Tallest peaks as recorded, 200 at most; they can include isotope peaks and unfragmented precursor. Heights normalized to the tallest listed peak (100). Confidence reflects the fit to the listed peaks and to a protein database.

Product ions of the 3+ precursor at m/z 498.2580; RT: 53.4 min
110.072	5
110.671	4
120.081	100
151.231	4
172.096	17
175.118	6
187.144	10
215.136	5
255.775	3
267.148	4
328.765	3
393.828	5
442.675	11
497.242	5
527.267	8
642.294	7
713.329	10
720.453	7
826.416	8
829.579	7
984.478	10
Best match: FFTISALADSQHR
How sure: 99%
Mods: none
Formula: C67H101N19O20
Matched intensity: 73%
Bonds covered: 6 of 12
Neutral mass: 1491.752 Da
Fragment assignments: [(110.07, "H immonium"), (120.08, "F immonium"), (175.12, "y1"), (187.14, "int TI-28"), (215.14, "int TI"), (267.15, "a2"), (527.27, "y4"), (642.29, "y5"), (713.33, "y6"), (826.42, "y7"), (984.48, "y9")]

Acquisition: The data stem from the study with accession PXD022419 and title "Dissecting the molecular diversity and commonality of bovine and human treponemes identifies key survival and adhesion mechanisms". Conditions of this sample: material: cell pellet. Cleaved with trypsin. Analysis was carried out on Q Exactive.